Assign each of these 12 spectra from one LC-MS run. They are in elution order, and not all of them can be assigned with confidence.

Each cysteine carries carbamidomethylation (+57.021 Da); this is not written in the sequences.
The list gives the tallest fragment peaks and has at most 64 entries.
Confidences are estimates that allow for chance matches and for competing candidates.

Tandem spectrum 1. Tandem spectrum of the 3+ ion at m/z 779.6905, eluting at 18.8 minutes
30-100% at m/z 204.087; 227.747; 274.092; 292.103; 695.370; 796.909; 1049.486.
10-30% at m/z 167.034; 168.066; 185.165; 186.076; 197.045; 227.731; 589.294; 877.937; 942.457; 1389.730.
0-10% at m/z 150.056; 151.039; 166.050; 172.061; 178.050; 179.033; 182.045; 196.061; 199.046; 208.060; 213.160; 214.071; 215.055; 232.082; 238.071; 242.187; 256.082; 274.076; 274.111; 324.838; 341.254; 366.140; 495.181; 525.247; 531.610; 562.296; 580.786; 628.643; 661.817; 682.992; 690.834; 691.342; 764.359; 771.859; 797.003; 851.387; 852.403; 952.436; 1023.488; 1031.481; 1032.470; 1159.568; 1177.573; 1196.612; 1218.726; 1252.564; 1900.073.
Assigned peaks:
HexNAc-2H2O oxonium 168.07
a2 185.17
HexNAc-H2O oxonium 186.08
HexNAc oxonium 204.09
b2 213.16
int IK 242.19
NeuAc-H2O oxonium 274.09
NeuAc oxonium 292.10
b3 341.25
HexHexNAc oxonium 366.14
y10 2+ 525.25
Y1 3+ 531.61
y5 562.30
y11-NH3 2+ 580.79
y11 2+ 589.29
Y0 2+ 695.37
y7 764.36
Y1 2+ 796.91
y8 851.39
y9 952.44
y10-H2O 1031.48
y10-NH3 1032.47
y10 1049.49
y11-H2O 1159.57
y11 1177.57
Y0 1389.73
Assignment: VIKPTSSDTTQGR, carrying O-linked sugar of composition HexNAc1Hex1NeuAc2 (+947.323 Da) at an undetermined site (fairly high)

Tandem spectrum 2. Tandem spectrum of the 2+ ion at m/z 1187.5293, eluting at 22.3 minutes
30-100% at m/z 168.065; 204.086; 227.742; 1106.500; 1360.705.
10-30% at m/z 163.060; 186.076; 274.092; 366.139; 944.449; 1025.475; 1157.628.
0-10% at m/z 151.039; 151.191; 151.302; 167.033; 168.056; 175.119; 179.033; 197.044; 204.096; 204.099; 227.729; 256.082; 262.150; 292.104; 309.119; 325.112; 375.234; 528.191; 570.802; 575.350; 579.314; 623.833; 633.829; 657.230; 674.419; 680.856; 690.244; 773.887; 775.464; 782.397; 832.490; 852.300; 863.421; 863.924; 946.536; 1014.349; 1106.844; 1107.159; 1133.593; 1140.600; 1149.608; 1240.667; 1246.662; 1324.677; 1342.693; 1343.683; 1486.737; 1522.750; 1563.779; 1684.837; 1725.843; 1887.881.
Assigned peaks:
HexNAc-2H2O oxonium 168.07
y1 175.12
HexNAc-H2O oxonium 186.08
HexNAc oxonium 204.09
y2 262.15
b3-NH3 309.12
HexHexNAc oxonium 366.14
y3 375.23
Hex2HexNAc oxonium 528.19
y5 575.35
Y0 2+ 579.31
y6 674.42
Y1 2+ 680.86
y7 775.46
Y2 2+ 782.40
y8 832.49
Y3 2+ 863.42
Y3 2+ M+1 863.92
Y4 2+ 944.45
y9 946.54
Y5 2+ 1025.48
Y0 1157.63
Y1 1360.71
Y2 1563.78
Y3 1725.84
Y4 1887.88
Assignment: NPNGTVTVISR carrying about 1216 Da of N-glycan of unsettled composition (fairly high)

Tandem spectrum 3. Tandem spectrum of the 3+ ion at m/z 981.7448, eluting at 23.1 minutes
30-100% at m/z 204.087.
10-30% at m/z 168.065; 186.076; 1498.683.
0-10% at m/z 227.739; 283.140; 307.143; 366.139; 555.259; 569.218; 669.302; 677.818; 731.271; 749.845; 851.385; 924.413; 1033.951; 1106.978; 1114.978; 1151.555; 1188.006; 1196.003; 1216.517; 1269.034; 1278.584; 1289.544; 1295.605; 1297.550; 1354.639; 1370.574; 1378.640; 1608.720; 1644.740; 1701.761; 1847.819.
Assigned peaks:
HexNAc-2H2O oxonium 168.07
HexNAc-H2O oxonium 186.08
HexNAc oxonium 204.09
int PGQ 283.14
y2 307.14
HexHexNAc oxonium 366.14
y4 555.26
y5 669.30
Y1 2+ 749.85
Y2 2+ 851.39
Y2+Fuc 2+ 924.41
y10 1151.56
Y0 1295.61
Y1 1498.68
Y1+Fuc 1644.74
Y2 1701.76
Y2+Fuc 1847.82
Assignment: GSPGQTVN(+1647.61)FTCK (fairly high)
Modifications: an N-glycan of composition HexNAc5Hex3Fuc1 on N8; Molecular formula: C118H191N21O63S; Explained intensity: 80%

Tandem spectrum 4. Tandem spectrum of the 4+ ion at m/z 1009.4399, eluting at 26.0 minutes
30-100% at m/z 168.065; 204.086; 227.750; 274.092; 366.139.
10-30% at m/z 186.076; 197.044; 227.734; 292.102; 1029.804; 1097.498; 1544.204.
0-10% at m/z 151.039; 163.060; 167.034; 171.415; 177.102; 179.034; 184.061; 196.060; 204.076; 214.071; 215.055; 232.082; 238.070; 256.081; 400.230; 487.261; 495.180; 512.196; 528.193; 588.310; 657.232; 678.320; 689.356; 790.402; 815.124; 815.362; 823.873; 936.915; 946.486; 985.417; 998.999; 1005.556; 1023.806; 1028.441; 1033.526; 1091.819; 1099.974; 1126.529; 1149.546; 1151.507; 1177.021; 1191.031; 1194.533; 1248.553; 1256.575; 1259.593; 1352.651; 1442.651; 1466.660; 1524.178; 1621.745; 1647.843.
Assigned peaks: nothing assigned
Assignment: unidentified

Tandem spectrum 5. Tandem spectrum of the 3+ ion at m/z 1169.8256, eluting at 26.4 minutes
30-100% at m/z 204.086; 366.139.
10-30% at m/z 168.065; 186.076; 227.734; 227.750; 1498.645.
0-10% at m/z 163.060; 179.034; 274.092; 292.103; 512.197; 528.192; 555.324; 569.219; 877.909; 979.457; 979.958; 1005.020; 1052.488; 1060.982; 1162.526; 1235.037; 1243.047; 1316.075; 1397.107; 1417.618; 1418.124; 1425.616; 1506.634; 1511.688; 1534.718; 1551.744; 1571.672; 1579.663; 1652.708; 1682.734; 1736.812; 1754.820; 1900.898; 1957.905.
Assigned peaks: nothing assigned
Assignment: no peptide assigned

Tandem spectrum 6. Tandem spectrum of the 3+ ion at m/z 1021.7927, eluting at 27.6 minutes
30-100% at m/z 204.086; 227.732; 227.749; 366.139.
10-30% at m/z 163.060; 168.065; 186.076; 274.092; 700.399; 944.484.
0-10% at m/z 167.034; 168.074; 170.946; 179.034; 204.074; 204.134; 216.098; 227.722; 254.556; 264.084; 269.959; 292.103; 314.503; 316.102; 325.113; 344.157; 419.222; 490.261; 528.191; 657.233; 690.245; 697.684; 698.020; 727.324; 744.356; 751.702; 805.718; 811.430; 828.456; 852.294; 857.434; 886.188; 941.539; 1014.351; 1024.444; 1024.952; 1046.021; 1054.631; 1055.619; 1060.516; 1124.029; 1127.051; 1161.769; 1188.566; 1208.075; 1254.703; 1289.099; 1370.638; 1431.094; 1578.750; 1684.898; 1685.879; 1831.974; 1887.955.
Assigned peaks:
HexNAc-2H2O oxonium 168.07
HexNAc-H2O oxonium 186.08
HexNAc oxonium 204.09
y2 204.13
b2 216.10
b3 344.16
HexHexNAc oxonium 366.14
y4 419.22
y5 490.26
Hex2HexNAc oxonium 528.19
Y2 3+ 697.68
Y2 3+ M+1 698.02
y7 700.40
b7-NH3 727.32
b7 744.36
Y3 3+ 751.70
Y4 3+ 805.72
y8-NH3 811.43
y8 828.46
b8 857.43
y9 941.54
Y1 2+ 944.48
Y2 2+ 1046.02
y10 1054.63
Y3 2+ 1127.05
Y4 2+ 1208.08
y12 1254.70
Y5 2+ 1289.10
Y0 1684.90
Y1 1887.96
Assignment: TNQSAELIQPIATNGK plus an N-glycan near 1378 Da; its composition is open (fairly high)

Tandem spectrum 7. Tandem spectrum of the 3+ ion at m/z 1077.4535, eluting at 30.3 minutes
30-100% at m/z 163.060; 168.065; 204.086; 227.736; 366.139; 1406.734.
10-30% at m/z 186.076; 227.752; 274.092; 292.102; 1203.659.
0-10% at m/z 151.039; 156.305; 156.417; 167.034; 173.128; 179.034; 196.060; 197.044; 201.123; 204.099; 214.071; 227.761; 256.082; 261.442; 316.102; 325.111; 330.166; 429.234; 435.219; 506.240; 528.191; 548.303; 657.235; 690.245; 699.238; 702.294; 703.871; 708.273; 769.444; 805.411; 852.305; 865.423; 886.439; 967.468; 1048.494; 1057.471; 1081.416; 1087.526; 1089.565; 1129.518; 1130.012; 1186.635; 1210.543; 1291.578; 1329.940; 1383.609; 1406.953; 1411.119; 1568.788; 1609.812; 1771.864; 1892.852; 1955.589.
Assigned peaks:
HexNAc-2H2O oxonium 168.07
a2 173.13
HexNAc-H2O oxonium 186.08
b2 201.12
HexNAc oxonium 204.09
b3 330.17
HexHexNAc oxonium 366.14
b4 429.23
y4 435.22
Hex2HexNAc oxonium 528.19
y5 548.30
Y1 2+ 703.87
b7 769.44
Y2 2+ 805.41
Y3 2+ 886.44
Y4 2+ 967.47
Y5 2+ 1048.49
Y0 1203.66
Y1 1406.73
Y2 1609.81
Y3 1771.86
Assignment: SLEVLNLSSNK with an N-glycan of about 2027 Da, composition not settled (fairly high)

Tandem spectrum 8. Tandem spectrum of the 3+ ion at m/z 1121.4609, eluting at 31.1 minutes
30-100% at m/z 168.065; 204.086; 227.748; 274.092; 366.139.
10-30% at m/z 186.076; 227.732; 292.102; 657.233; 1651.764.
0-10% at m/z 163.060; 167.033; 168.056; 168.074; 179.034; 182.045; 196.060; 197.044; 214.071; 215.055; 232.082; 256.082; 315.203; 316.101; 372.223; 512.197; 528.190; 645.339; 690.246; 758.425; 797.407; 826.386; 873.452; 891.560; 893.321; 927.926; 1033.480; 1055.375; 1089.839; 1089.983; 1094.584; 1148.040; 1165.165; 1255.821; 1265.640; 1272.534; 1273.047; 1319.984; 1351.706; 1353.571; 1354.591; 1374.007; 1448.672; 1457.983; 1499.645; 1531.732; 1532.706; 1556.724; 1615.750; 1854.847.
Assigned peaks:
HexNAc-2H2O oxonium 168.07
HexNAc-H2O oxonium 186.08
HexNAc oxonium 204.09
NeuAc-H2O oxonium 274.09
NeuAc oxonium 292.10
y3 315.20
HexHexNAc oxonium 366.14
y4 372.22
Hex2HexNAc oxonium 528.19
y6 645.34
HexHexNAcNeuAc oxonium 657.23
y7 758.43
Y1 2+ 826.39
y8 873.45
Y2 2+ 927.93
y9 1033.48
Y4 2+ 1089.98
Y1 1651.76
Y2 1854.85
Assignment: NSTLCDLCIGPAK with an N-glycan of about 1914 Da, composition not settled (fairly high)

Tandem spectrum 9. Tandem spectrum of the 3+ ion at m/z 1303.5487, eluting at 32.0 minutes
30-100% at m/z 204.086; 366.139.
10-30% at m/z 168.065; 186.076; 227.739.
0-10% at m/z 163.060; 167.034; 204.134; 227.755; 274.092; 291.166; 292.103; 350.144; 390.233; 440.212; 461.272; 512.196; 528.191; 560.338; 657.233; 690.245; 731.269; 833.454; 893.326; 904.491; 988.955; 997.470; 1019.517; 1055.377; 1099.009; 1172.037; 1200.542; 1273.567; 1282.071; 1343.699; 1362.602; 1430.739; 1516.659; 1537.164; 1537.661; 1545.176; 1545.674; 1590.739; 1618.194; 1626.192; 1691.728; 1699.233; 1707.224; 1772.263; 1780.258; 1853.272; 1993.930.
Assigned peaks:
HexNAc-2H2O oxonium 168.07
HexNAc-H2O oxonium 186.08
HexNAc oxonium 204.09
y2 204.13
y3 291.17
HexHexNAc oxonium 366.14
y4 390.23
int PNLD 440.21
y5 461.27
HexHexNAcFuc oxonium 512.20
Hex2HexNAc oxonium 528.19
y6 560.34
b7-NH3 731.27
y8 833.45
y9 904.49
Y0 2+ 997.47
y10 1019.52
Y1 2+ 1099.01
Y1+Fuc 2+ 1172.04
Y2 2+ 1200.54
Y2+Fuc 2+ 1273.57
y13 1343.70
Y4 2+ 1362.60
y14 1430.74
Y0 1993.93
Assignment: TNSTCSPNLDACLVAVSGK with an N-glycan of about 1915 Da, composition not settled (fairly high)

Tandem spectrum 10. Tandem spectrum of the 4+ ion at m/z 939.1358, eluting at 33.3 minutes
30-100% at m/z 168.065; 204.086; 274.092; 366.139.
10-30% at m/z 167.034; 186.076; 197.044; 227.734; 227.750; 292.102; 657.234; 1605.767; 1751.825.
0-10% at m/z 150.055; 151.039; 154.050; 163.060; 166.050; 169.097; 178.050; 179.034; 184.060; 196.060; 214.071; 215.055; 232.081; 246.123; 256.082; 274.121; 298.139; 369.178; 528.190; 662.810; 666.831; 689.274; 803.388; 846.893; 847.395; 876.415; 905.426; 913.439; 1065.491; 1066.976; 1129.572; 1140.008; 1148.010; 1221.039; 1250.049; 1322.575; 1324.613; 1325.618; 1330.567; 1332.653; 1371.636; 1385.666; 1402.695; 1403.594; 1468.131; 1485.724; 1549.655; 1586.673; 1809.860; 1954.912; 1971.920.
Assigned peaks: nothing assigned
Assignment: no reliable match

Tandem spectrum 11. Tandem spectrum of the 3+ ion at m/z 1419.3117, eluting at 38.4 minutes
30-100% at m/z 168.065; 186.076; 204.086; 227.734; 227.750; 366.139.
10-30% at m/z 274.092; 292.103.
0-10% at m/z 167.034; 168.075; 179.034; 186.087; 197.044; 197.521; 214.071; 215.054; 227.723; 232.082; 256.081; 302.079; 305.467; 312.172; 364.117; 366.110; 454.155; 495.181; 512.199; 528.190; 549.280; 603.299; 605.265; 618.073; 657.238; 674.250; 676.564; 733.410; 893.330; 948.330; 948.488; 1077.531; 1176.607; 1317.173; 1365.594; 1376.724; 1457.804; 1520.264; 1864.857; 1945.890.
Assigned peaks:
HexNAc-2H2O oxonium 168.07
HexNAc-H2O oxonium 186.08
int QG 186.09
HexNAc oxonium 204.09
HexHexNAc oxonium 366.14
Hex2HexNAc oxonium 528.19
y4 549.28
b6 605.27
y6 733.41
y9 948.49
y10 1077.53
y11 1176.61
Y0 2+ 1317.17
y13 1376.72
Y2 2+ 1520.26
Assignment: GSQGQFPLTQNVTVVEGGTAILTCR, glycosylated (about 1623 Da of glycan, composition uncertain) (fairly high)

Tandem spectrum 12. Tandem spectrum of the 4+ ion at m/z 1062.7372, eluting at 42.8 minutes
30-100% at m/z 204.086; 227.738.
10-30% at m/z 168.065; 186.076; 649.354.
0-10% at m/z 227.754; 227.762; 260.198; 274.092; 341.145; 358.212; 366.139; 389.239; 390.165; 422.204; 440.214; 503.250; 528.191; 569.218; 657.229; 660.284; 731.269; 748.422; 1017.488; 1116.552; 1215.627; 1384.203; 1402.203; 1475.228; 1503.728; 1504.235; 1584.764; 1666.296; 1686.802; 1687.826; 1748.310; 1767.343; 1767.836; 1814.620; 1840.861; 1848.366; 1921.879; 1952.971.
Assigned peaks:
HexNAc-2H2O oxonium 168.07
HexNAc-H2O oxonium 186.08
HexNAc oxonium 204.09
y2 260.20
b3-H2O 341.15
int PFL 358.21
HexHexNAc oxonium 366.14
y3 389.24
int PYE 390.17
b4-H2O 440.21
int PYEI 503.25
Hex2HexNAc oxonium 528.19
y5 649.35
b6 660.28
y6 748.42
b9 1017.49
b10 1116.55
b11 1215.63
Y1 2+ 1402.20
Y1+Fuc 2+ 1475.23
Y2 2+ 1503.73
Y2 2+ M+1 1504.24
Y3 2+ 1584.76
b16-H2O 1687.83
Assignment: EQTVSDPFLVVSN(+1647.61)TSTFVPYEIK (fairly high)
Modifications: an N-glycan of composition HexNAc5Hex3Fuc1 on N13; Molecular formula: C183H287N31O83; Explained intensity: 73%

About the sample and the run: Proteolysis: trypsin. The peptide ions were fragmented by HCD.